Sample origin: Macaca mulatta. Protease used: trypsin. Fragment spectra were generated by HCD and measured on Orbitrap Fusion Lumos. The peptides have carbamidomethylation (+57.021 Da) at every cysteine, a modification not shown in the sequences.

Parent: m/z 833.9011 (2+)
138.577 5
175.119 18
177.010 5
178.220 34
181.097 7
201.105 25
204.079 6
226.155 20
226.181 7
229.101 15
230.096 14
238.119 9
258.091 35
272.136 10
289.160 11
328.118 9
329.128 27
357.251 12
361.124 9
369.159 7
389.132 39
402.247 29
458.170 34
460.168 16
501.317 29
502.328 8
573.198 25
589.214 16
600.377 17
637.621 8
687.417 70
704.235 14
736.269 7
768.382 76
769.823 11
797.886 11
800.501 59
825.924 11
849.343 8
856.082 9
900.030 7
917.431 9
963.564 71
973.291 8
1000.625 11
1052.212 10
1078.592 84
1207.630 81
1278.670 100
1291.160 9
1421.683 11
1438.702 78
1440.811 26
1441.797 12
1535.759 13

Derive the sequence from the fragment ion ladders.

A neutral mass of 1665.788 Da follows from the precursor at m/z 833.9011 with charge 2+.

For the y series, read from the C-terminus and start from water plus a proton (19.018):
y1 175.119: +156.101 = R
y2 289.160: +114.041 = N
y3 402.247: +113.087 = L/I
y4 501.317: +99.070 = V
y5 600.377: +99.060 = V
y6 687.417: +87.040 = S
y7 800.501: +113.084 = L/I
y8 963.564: +163.063 = Y
y9 1078.592: +115.028 = D
y10 1207.630: +129.038 = E
y11 1278.670: +71.040 = A
y12 1438.702: +160.032 = C(+57.02)
y13 1535.759: +97.057 = P
Taking the last y ion from MH+ leaves 131.04 = M

The b-ion series, read from the N-terminus, with a start of 1.007 (one proton):
b2 229.101: +228.094 = perhaps D + L/I, or E + V, or M + P, or N + N (order unknown)
b3 389.132: +160.031 = C(+57.02)
b4 460.168: +71.036 = A
b5 589.214: +129.046 = E
b6 704.235: +115.021 = D

Record: peptide MPCAEDYLSVVLNR, matched; mass 1665.785 Da, calculated. The steps do not tell L from I, so the letters chosen there are not shown by the ladders.

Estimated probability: 0.99
Peak identities:
175.119 → y1
201.105 → a2
229.101 → b2
230.096 → internal PC-CO
258.091 → internal PC
272.136 → y2-NH3
289.160 → y2
329.128 → internal PCA
389.132 → b3
402.247 → y3
458.170 → internal PCAE
460.168 → b4
501.317 → y4
573.198 → internal PCAED
589.214 → b5
600.377 → y5
687.417 → y6
704.235 → b6
768.382 → y13 2+
800.501 → y7
963.564 → y8
1078.592 → y9
1207.630 → y10
1278.670 → y11
1421.683 → y12-NH3
1438.702 → y12
1535.759 → y13